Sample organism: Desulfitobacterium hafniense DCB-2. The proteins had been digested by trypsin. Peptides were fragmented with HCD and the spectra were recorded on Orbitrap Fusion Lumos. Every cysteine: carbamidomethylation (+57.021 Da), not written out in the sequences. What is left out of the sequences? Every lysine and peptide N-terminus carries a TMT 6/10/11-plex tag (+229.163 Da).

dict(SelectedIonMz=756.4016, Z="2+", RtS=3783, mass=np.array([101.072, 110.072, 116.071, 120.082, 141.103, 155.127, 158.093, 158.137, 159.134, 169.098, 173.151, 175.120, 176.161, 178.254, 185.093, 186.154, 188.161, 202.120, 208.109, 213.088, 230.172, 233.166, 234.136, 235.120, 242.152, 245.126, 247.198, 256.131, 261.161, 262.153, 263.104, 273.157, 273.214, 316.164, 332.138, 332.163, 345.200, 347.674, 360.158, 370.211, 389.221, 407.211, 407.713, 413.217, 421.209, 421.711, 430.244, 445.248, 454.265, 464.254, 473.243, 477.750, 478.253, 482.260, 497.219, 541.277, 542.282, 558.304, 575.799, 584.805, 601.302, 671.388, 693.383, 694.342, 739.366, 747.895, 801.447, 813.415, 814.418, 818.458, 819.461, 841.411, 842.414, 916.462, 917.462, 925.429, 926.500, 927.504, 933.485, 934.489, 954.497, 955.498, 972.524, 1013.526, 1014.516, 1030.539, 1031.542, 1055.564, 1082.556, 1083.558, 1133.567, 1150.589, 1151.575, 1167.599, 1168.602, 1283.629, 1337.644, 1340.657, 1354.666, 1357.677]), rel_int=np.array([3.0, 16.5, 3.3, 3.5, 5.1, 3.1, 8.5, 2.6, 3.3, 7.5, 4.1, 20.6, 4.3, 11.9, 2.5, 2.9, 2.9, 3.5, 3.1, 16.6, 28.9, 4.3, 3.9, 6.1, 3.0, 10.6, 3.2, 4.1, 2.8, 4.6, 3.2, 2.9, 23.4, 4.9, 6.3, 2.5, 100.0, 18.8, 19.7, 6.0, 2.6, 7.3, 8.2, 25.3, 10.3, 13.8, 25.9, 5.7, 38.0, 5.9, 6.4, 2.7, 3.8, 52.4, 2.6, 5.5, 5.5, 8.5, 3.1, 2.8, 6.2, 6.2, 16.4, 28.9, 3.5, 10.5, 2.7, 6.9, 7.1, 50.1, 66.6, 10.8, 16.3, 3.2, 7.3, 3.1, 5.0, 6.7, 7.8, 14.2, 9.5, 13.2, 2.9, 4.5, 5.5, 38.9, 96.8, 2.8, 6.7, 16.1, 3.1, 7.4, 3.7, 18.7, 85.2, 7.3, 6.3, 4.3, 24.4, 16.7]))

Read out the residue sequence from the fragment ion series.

The precursor, m/z 756.4016 with charge state 2+, has neutral mass 1510.789 Da.

y series, C-terminal residue first, counted from water plus a proton (19.018):
y1 175.120: +156.102 = R
y2 262.153: +87.033 = S
y4 430.244: +168.091 = a gap consistent with A + P
y5 558.304: +128.060 = Q
y6 671.388: +113.084 = L/I
y7 818.458: +147.070 = F
y8 933.485: +115.027 = D
y9 1030.539: +97.054 = P
y10 1167.599: +137.060 = H
Subtract the last y ion from the whole peptide (MH+): 344.20 = D with the terminal +229.16

b ions read from the N-terminal end; the starting point is a proton (1.007):
b1 345.200: +344.193 = D with the terminal +229.16
b2 482.260: +137.060 = H
b4 694.342: +212.082 = a gap consistent with D + P
b5 841.411: +147.069 = F
b6 954.497: +113.086 = L/I
b7 1082.556: +128.059 = Q

The steps fix DHPDFLQ(168.091 Da)SR, where a mass stands for residues that they leave open. L is written for L/I.

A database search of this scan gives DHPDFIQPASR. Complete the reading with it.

The gap of 168.091 is PA, calculated 168.090.
The whole peptide comes to 1510.773 Da, against 1510.789 measured.

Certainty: secure, 99%
Fragment assignments:
b1+: 345.200
b2+: 482.260
y7+: 818.458
y9+: 1030.539
a2+: 454.265
intact tag: 230.172
b4+: 694.342
y4+: 430.244
y4-NH3+: 413.217
y1+: 175.120
PDF internal: 360.158
y10+: 1167.599
PD internal: 213.088
immonium H: 110.072
b5+: 841.411
y2-NH3+: 245.126
b5++: 421.209
b6+: 954.497
y1-NH3+: 158.093
y5+: 558.304
y8+: 933.485
PA internal: 169.098
a5+ M+1: 814.418
a5+: 813.415
b7+: 1082.556
PDFI internal: 473.243
PDFIQ internal: 601.302
y6+: 671.388
HP internal: 235.120
y5-NH3+: 541.277
PA-CO internal: 141.103
a6+: 926.500
y3-NH3+: 316.164
y2+: 262.153
FI-CO internal: 233.166
PAS internal: 256.131
immonium F: 120.082
DF internal: 263.104
y8-NH3+: 916.462
IQ internal: 242.152
immonium Q: 101.072
FI internal: 261.161
b6++: 477.750
FIQ internal: 389.221
HPDF internal: 497.219
PD-CO internal: 185.093